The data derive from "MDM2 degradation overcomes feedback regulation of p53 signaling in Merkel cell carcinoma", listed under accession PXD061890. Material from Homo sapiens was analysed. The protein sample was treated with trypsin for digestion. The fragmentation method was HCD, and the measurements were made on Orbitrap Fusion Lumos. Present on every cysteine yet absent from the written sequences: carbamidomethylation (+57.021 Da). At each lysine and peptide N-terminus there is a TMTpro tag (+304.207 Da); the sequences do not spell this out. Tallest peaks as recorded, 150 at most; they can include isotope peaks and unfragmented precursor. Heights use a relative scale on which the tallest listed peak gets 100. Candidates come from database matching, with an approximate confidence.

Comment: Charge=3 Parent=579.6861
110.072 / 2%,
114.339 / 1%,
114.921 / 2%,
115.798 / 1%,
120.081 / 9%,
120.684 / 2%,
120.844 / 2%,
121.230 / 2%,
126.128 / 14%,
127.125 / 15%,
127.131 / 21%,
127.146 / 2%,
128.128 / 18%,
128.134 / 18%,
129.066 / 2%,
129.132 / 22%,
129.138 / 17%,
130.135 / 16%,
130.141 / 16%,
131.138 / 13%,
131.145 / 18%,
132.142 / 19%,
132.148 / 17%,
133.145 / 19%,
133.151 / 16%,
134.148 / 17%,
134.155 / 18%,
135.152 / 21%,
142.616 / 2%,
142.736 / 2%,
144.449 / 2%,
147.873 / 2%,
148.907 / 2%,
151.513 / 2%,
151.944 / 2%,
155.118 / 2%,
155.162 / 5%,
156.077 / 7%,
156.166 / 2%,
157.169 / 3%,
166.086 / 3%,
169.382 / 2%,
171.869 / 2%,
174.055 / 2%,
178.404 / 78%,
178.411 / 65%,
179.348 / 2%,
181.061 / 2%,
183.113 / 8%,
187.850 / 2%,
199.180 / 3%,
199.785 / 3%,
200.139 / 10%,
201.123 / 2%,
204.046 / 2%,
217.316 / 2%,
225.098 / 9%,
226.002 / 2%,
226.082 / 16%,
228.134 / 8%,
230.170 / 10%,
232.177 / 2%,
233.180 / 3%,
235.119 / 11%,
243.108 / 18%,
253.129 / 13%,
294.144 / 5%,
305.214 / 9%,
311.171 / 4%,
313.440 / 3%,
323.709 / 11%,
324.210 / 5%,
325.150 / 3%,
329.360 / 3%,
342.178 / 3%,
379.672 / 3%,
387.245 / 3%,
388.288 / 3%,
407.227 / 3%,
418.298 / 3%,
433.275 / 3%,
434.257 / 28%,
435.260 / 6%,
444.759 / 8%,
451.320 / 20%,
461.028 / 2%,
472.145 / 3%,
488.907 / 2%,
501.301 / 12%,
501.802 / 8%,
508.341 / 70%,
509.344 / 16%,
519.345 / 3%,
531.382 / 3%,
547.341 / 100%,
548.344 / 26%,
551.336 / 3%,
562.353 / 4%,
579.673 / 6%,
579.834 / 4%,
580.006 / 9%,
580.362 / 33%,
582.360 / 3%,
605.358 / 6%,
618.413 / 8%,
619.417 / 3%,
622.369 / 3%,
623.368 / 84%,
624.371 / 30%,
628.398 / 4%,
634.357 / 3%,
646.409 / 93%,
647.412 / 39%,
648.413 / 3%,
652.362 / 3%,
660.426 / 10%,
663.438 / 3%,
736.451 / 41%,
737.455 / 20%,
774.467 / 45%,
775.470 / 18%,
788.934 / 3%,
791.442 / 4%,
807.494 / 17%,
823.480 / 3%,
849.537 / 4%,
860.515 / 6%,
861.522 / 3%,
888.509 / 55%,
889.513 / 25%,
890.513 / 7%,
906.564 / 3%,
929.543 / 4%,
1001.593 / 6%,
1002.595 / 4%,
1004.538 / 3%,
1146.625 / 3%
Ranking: {"ELVQNLLDGK": "very strong"}
Modifications: only the fixed ones; Precursor error: +2.0 ppm; Matched intensity: 69%; Cleavages seen: 9 of 9; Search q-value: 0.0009; Measured neutral mass: 1736.036 Da
Annotation:
y1	451.320
y2	508.341
y3	623.368
y4	736.451
y5	849.537
b1	434.257
b2	547.341
b3	646.409
b4	774.467
b5	888.509
b6	1001.593
y3-H2O	605.358
b3-H2O	628.398
a2	519.345
a3	618.413
a5	860.515
internal VQ-CO	200.139
internal VQ	228.134
internal QN	243.108
internal VQN	342.178
intact tag	305.214
reporter	126.128
reporter	127.125
reporter	127.131
reporter	128.128
reporter	128.134
reporter	129.132
reporter	129.138
reporter	130.135
reporter	130.141
reporter	131.138
reporter	131.145
reporter	132.142
reporter	132.148
reporter	133.145
reporter	133.151
reporter	134.148
reporter	134.155
reporter	135.152
b1 iso1	435.260
y2 iso1	509.344
b2 iso1	548.344
a3 iso1	619.417
y3 iso1	624.371
b3 iso1	647.412
b3 iso2	648.413
y4 iso1	737.455
b4 iso1	775.470
a5 iso1	861.522
b5 iso1	889.513
b5 iso2	890.513
b6 iso1	1002.595